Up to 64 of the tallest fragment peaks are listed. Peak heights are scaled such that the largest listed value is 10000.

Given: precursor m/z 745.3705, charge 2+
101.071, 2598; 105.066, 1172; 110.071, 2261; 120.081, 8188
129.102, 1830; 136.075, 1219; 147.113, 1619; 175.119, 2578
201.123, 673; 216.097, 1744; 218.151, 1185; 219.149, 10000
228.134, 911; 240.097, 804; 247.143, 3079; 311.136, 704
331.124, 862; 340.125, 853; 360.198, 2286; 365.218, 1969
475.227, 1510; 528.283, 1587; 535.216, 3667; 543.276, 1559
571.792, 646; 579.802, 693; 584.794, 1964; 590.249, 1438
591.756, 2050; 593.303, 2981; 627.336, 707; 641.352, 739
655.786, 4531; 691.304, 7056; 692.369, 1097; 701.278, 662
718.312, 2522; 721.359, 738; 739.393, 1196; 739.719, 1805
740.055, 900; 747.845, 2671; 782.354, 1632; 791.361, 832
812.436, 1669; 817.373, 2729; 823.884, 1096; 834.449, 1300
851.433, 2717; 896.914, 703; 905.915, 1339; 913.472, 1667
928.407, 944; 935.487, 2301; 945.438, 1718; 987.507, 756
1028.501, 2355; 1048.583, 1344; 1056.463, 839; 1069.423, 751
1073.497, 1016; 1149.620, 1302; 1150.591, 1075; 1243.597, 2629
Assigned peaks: y_1 (147.113), y_2 (218.151), y_3 (365.218), y_4 (528.283), y_7 (812.436), y_8 (913.472), y_9 (1028.501), y_11 (1243.597), b_2 (247.143), y_1-H2O (129.102), y_2-NH3 (201.123), b_7-NH3 (718.312), b_9-NH3 (945.438), a_2 (219.149), internal SQD (331.124), imm(Q) (101.071), imm(F) (120.081), imm(Y) (136.075)
Assignment: FVSQDTGNLYFAK
Confidence: 0.99
Mods: none; Molecular formula: C69H100N16O21; Theoretical neutral mass: 1488.7249 Da; Precursor mass error: +1.0 ppm; Bond coverage: 8 of 12; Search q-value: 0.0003; Organism: Mus musculus; Precursor neutral mass: 1488.726 Da; Order not shown by the fragments: F1-V2, S3-Q4, G7-L9
Another precursor seems to contribute: RHC[Carbamidomethyl]AYEHDIQALSTQVQQVQDDGQR (4+, m/z 746.35): y_1 (175.119), y_3 (360.198), y_4 (475.227), y_5 (590.249), y_7 (817.373), b_8 (1069.423), y_9 (1073.497)

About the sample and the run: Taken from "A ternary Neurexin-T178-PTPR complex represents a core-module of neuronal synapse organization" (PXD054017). Species listed for the study: Mus musculus and Rattus norvegicus. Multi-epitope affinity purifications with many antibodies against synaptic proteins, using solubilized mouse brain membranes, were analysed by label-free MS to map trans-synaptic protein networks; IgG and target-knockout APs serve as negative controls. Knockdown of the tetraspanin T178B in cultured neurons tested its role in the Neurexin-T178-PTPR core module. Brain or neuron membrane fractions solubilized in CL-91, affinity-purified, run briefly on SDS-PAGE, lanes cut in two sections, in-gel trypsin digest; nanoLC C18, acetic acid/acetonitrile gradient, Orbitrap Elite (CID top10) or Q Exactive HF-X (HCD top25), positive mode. Sample details: material: brain membrane fraction; treatment: none (input membranes); method: Q Exactive HF-X, HCD top25. Digestion was done with trypsin. Peptides were fragmented with HCD.